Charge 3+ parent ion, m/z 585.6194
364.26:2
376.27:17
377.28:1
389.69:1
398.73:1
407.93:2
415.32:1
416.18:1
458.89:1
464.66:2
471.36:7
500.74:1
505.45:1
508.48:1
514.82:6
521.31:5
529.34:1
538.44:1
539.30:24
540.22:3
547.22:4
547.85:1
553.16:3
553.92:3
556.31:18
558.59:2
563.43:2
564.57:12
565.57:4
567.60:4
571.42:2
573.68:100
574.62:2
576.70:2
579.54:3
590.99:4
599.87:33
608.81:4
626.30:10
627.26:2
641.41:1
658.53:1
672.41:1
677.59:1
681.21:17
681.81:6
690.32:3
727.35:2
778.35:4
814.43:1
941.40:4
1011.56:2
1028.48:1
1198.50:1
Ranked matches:
  [TMT6plex]-MC[Carbamidomethyl]EAGYSTSYK[TMT6plex] - 0.99
Mods: a TMT 6/10/11-plex tag on the N-terminus, carbamidomethylation on C2 and a TMT 6/10/11-plex tag on K11 | Elemental formula: C70[13C]8H121N15[15N]2O24S2 | Theoretical neutral mass: 1753.8421 Da | Precursor error: -3.3 ppm | Bonds covered: 7 of 10 | Protein: Cathepsin B (Ctsb, P00787) | Residues: 210-220 | Order taken from the database: M1-E3, A4-G5
Interpreted peaks: 376.27 (y1), 377.28 (y1 isotope), 471.36 (b6 2+), 514.82 (b7 2+), 539.30 (y2), 540.22 (y2 isotope), 553.16 (y8 2+), 556.31 (b8-H2O 2+), 599.87 (b9-H2O 2+), 626.30 (y3), 627.26 (y3 isotope), 681.21 (b10-H2O 2+), 690.32 (b10 2+), 727.35 (y4), 778.35 (b5), 814.43 (y5), 941.40 (b6), 1028.48 (b7)

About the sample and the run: The sample analysed here came from Rattus norvegicus. Experimental condition: strain: Han Wistar (RjHan:WI); time: 12 weeks on diet; diet: CDAA and CSAA animals mixed in one TMT plex. Protease for the digest: trypsin. Fragmentation: CID; instrument: Orbitrap Fusion Lumos. Expect fragment mass errors of up to 0.5 m/z.